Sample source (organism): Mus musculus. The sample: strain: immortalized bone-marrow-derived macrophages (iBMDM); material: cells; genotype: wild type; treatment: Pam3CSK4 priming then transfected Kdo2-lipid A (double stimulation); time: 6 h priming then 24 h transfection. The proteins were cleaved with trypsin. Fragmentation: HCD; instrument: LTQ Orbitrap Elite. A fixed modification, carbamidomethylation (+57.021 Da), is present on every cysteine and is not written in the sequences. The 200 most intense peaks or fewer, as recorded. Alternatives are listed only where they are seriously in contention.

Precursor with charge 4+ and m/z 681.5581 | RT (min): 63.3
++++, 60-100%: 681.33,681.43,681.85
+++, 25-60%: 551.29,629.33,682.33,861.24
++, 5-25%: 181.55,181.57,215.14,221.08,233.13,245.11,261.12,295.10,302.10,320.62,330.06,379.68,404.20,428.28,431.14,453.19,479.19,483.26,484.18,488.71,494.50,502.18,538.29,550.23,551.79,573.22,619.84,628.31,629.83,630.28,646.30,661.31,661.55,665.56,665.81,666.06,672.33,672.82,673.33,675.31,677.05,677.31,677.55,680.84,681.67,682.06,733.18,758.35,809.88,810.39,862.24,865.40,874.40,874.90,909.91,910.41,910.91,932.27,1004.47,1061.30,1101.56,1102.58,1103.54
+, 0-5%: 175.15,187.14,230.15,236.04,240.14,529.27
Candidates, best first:
1) KM(+15.99)GAPEAGM(+15.99)AEYLFDKHTLGHGDES (low)
Matched peaks: 379.68 b8^2+; 404.20 b4; 453.19 b9^2+; 488.71 b10^2+; 677.05 precursor-18^4+; 758.35 b8; 809.88 y14^2+; 865.40 y15-18^2+; 874.40 y15^2+; 874.90 y15^2+ 13C; 909.91 y16^2+; 910.41 y16^2+ 13C; 910.91 y16^2+ 13C2